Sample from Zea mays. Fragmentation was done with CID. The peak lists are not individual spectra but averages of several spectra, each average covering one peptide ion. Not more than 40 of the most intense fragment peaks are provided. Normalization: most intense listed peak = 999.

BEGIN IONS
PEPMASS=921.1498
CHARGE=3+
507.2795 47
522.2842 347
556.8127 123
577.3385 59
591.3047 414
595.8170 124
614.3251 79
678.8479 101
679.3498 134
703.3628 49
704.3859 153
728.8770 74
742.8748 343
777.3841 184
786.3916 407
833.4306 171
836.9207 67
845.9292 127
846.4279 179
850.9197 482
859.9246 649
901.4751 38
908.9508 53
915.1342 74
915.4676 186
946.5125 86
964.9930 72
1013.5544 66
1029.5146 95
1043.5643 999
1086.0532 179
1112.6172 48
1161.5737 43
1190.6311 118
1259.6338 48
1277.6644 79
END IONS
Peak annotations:
591.3047	y5
704.3859	y6 +I
833.4306	y7 +E
946.5125	y8 +I
1043.5643	y9 +P
522.2842	y9++
1190.6311	y10 +F
595.8170	y10++
1277.6644	y11 +S
703.3628	y12++ +Q
1161.5737	y19++
577.3385	b5
1013.5544	b8 +WHI
507.2795	b8++
1112.6172	b9 +V
556.8127	b9++
614.3251	b10++ +D
678.8479	b11++ +E
742.8748	b12++ +Q
786.3916	b13++ +S
859.9246	b14++ +F
964.9930	b16++ +PI
1029.5146	b17++ +E
1086.0532	b18++ +I
1259.6338	b21++ +PSY
777.3841	b13-H2O++
850.9197	b14-H2O++
915.1342	p-H2O+++
915.4676	p-NH3+++
679.3498	b11++ 13C
Potential peptides:
1. LNVLHWHIVDEQSFPIEIPSYPK: 0.99
Modified residues: none
Theoretical neutral mass: 2760.4275 Da
Cleavages seen: 14 of 22
Order not shown by the fragments: L1-L4, W6-I8, P19-Y21, P22-K23